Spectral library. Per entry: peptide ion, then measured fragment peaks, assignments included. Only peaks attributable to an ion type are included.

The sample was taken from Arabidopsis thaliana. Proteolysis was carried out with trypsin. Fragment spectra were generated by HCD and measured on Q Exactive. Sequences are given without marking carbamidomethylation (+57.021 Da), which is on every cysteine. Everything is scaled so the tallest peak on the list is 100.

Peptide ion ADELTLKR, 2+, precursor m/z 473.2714
874.496 = 6% [y7]
759.477 = 29% [y6]
630.432 = 44% [y5]
517.346 = 70% [y4]
416.298 = 18% [y3]
380.240 = 8% [y6(2+)]
371.234 = 23% [y6-H2O(2+)]
316.114 = 25% [b3]
315.718 = 6% [y5(2+)]
303.214 = 8% [y2]
286.188 = 6% [y2-NH3]
259.177 = 8% [y4(2+)]
187.071 = 50% [b2]
175.119 = 100% [y1]
159.077 = 30% [a2]
158.092 = 16% [y1-NH3]
P(correct): 0.99

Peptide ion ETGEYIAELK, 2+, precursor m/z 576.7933
922.488 = 29% [y8]
736.426 = 49% [y6]
573.360 = 52% [y5]
477.234 = 17% [internal EYIA]
460.276 = 98% [y4]
399.149 = 44% [b4-H2O]
389.239 = 21% [y3]
371.229 = 29% [y3-H2O]
350.135 = 22% [internal GEY]
314.169 = 33% [internal IAE]
277.154 = 9% [internal YI]
260.197 = 54% [y2]
249.159 = 16% [internal YI-CO]
231.098 = 7% [b2]
213.086 = 34% [b2-H2O]
203.103 = 26% [a2]
201.086 = 21% [internal AE]
187.071 = 100% [internal GE]
185.128 = 7% [internal IA]
169.060 = 5% [internal GE-H2O]
159.076 = 18% [internal TG]
147.113 = 36% [y1]
141.065 = 6% [internal TG-H2O]
136.076 = 44% [immonium Y]
130.086 = 23% [y1-NH3]
129.102 = 29% [y1-H2O]
P(correct): 0.99

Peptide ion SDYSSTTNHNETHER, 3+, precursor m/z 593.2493
1137.502 = 6% [y9]
1036.463 = 7% [y8]
922.416 = 14% [y7]
788.342 = 10% [y13(2+)]
785.354 = 25% [y6]
768.329 = 5% [y6-NH3]
706.812 = 35% [y12(2+)]
698.303 = 13% [y12-NH3(2+)]
697.806 = 3% [y12-H2O(2+)]
671.316 = 8% [y5]
663.295 = 15% [y11(2+)]
654.785 = 8% [y11-NH3(2+)]
654.292 = 7% [y5-NH3]
619.783 = 9% [y10(2+)]
611.263 = 3% [y10-NH3(2+)]
610.774 = 2% [y10-H2O(2+)]
569.257 = 9% [y9(2+)]
560.748 = 7% [y9-NH3(2+)]
542.269 = 10% [y4]
518.735 = 7% [y8(2+)]
510.221 = 3% [y8-NH3(2+)]
461.709 = 11% [y7(2+)]
441.222 = 3% [y3]
366.129 = 3% [b3]
348.119 = 3% [b3-H2O]
304.162 = 3% [y2]
251.103 = 9% [internal YS]
239.115 = 2% [internal TH]
233.092 = 3% [internal YS-H2O]
223.108 = 9% [internal YS-CO]
216.098 = 2% [internal TN]
203.066 = 20% [b2]
175.119 = 21% [y1]
175.071 = 24% [a2]
136.076 = 100% [immonium Y]
P(correct): 0.99

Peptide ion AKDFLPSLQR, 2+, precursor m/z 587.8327
975.524 = 53% [y8]
860.501 = 33% [y7]
713.436 = 19% [y6]
600.349 = 100% [y5]
583.327 = 7% [y5-NH3]
315.169 = 5% [b3]
298.179 = 4% [internal LPS]
280.168 = 5% [internal LPS-H2O]
200.139 = 18% [b2]
183.113 = 4% [b2-NH3]
175.120 = 36% [y1]
120.081 = 8% [immonium F]
P(correct): 0.99

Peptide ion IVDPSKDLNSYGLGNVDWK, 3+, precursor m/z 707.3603
1138.555 = 11% [y10]
1051.519 = 5% [y9]
896.951 = 10% [y16(2+)]
888.456 = 46% [y8]
831.432 = 4% [y7]
718.351 = 32% [y6]
661.330 = 4% [y5]
655.342 = 6% [internal PSKDLN]
547.285 = 5% [y4]
448.218 = 16% [y3]
428.216 = 4% [internal DPSK]
333.192 = 52% [y2]
328.186 = 15% [b3]
316.166 = 5% [y2-NH3]
313.187 = 5% [internal PSK]
251.103 = 3% [internal SY]
223.107 = 4% [internal SY-CO]
213.160 = 35% [b2]
213.086 = 3% [internal DP]
185.165 = 100% [a2]
185.092 = 10% [internal PS]
172.071 = 3% [internal GN]
171.112 = 3% [internal GL]
159.091 = 21% [immonium W]
157.096 = 3% [internal PS-CO]
147.113 = 12% [y1]
143.118 = 5% [internal GL-CO]
136.076 = 43% [immonium Y]
130.086 = 6% [y1-NH3]
129.102 = 20% [y1-H2O]
P(correct): 0.99

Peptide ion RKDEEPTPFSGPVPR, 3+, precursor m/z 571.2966
856.467 = 80% [y8]
838.415 = 11% [b7-H2O]
759.417 = 33% [y7]
658.316 = 30% [b5]
612.353 = 100% [y6]
529.273 = 7% [b4]
525.314 = 36% [y5]
512.251 = 8% [b4-NH3]
468.296 = 12% [y4]
468.233 = 9% [b8-H2O(2+)]
428.745 = 17% [y8(2+)]
400.229 = 7% [b3]
272.174 = 8% [y2]
255.145 = 8% [y2-NH3]
175.119 = 21% [y1]
120.081 = 9% [immonium F]
P(correct): 0.99